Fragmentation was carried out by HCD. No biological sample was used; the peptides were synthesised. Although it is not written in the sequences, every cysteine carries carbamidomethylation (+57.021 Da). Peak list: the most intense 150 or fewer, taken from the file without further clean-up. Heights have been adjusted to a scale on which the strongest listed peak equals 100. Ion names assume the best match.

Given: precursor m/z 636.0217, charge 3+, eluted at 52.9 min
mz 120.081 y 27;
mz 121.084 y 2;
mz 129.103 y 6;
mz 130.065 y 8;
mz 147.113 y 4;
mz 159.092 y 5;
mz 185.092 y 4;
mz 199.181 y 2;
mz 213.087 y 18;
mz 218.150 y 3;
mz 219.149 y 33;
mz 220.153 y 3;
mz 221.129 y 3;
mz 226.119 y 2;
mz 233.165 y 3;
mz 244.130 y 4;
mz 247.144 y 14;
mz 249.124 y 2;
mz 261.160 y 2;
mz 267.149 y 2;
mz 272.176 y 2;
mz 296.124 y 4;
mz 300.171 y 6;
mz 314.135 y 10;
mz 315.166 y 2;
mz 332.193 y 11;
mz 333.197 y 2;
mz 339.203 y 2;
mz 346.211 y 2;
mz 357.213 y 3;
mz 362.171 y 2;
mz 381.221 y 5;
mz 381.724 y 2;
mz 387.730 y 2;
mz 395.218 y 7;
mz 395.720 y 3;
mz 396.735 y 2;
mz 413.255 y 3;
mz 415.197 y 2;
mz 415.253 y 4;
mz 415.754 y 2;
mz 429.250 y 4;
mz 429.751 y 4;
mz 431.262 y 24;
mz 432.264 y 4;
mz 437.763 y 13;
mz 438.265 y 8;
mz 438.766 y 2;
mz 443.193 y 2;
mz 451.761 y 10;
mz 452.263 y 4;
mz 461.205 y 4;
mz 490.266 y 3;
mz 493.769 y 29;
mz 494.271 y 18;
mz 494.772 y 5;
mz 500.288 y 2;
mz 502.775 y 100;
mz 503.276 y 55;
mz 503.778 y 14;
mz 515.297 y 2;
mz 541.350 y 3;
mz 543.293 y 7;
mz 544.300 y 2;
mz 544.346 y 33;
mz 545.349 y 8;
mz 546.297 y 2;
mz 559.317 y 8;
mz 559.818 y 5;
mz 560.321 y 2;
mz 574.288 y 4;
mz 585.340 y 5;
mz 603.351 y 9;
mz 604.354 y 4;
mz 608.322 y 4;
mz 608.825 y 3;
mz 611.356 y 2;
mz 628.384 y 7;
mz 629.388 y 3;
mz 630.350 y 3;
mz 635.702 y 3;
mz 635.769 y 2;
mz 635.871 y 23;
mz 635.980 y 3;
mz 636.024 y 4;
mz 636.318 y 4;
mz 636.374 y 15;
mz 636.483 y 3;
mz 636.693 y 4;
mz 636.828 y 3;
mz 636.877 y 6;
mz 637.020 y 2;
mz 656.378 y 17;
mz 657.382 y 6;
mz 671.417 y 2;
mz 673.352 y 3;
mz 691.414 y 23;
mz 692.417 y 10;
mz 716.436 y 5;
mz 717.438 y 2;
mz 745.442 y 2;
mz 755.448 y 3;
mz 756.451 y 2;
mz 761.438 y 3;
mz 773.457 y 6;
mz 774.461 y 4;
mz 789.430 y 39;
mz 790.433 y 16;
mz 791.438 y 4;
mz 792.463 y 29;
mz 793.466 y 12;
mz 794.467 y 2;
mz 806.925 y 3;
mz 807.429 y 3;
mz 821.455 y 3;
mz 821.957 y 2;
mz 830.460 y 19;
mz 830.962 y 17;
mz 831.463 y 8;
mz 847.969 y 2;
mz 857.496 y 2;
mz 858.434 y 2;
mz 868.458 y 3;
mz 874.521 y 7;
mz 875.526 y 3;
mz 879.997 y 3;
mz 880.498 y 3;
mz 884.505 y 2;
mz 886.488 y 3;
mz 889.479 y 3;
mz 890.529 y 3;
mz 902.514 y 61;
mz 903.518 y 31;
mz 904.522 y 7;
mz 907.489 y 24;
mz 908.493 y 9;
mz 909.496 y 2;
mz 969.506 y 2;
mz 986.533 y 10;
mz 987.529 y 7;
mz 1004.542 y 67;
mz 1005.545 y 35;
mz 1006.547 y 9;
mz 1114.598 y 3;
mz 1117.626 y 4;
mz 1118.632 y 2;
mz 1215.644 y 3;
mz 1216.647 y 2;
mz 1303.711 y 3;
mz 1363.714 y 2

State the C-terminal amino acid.
K (lysine).

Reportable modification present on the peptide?
Negative.

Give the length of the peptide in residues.
Its length is 16 residues.

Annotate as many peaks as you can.
- y1 +K, 147.113
- y2 +A, 218.150
- y3 +N, 332.193
- y4 +V, 431.262
- y5 +I, 544.346
- y6 +F, 691.414
- y6++, 346.211
- y7 +T, 792.463
- y7++, 396.735
- y8 +D, 907.489
- y9 +P, 1004.542
- y9++, 502.775
- y10 +L, 1117.626
- y10++, 559.317
- y11 +W, 1303.711
- y14++ +DKL, 830.460
- y15++ +V, 879.997
- b2 +FV, 247.144
- b3 +D, 362.171
- b4 +K, 490.266
- b5 +L, 603.351
- b6 +W, 789.430
- b6++, 395.218
- b7 +L, 902.514
- b7++, 451.761
- b8++ +P, 500.288
- b9 +D, 1114.598
- b10 +T, 1215.644
- b10++, 608.322
- y1-H2O, 129.103
- y3-NH3, 315.166
- y7-H2O++, 387.730
- y8-H2O, 889.479
- y9-H2O, 986.533
- y9-H2O++, 493.769
- y14-H2O++, 821.455
- b5-H2O, 585.340
- b7-H2O, 884.505
- b11-NH3++, 673.352
- a2, 219.149
- a6, 761.438
- a7, 874.521
- precursor-NH3+++, 630.350
- precursor+++, 636.024
- internal PD-CO, 185.092
- internal PD, 213.087
- internal TF-CO, 221.129
- internal FI-CO, 233.165
- internal DK, 244.130
- internal TF, 249.124
- internal FI, 261.160
- internal LW-CO, 272.176
- internal PDT-H2O, 296.124
- internal LW, 300.171
- internal PDT, 314.135
- internal DKL, 357.213
- internal LWL, 413.255
- internal PDTF, 461.205
- internal KLWL, 541.350
- internal DKLW, 543.293
- internal PDTFI, 574.288
- F immonium, 120.081
- W immonium, 159.092
- F immonium iso1, 121.084
- a2 iso1, 220.153
- y3 iso1, 333.197
- b6++ iso1, 395.720
- y4 iso1, 432.264
- b7++ iso1, 452.263
- y9-H2O++ iso1, 494.271
- y9-H2O++ iso2, 494.772
- y9++ iso1, 503.276
- y9++ iso2, 503.778
- internal DKLW iso1, 544.300
- y5 iso1, 545.349
- y10++ iso1, 559.818
- y10++ iso2, 560.321
- b5 iso1, 604.354
- b10++ iso1, 608.825
- y6 iso1, 692.417
- b6 iso1, 790.433
- b6 iso2, 791.438
- y7 iso1, 793.466
- y7 iso2, 794.467
- y14-H2O++ iso1, 821.957
- y14++ iso1, 830.962
- y14++ iso2, 831.463
- a7 iso1, 875.526
- y15++ iso1, 880.498
- b7 iso1, 903.518
- b7 iso2, 904.522
- y8 iso1, 908.493
- y8 iso2, 909.496
- y9-H2O iso1, 987.529
- y9 iso1, 1005.545
- y9 iso2, 1006.547
- y10 iso1, 1118.632
- b10 iso1, 1216.647

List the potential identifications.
{"FVDKLWLPDTFIVNAK": "secure, 99%"}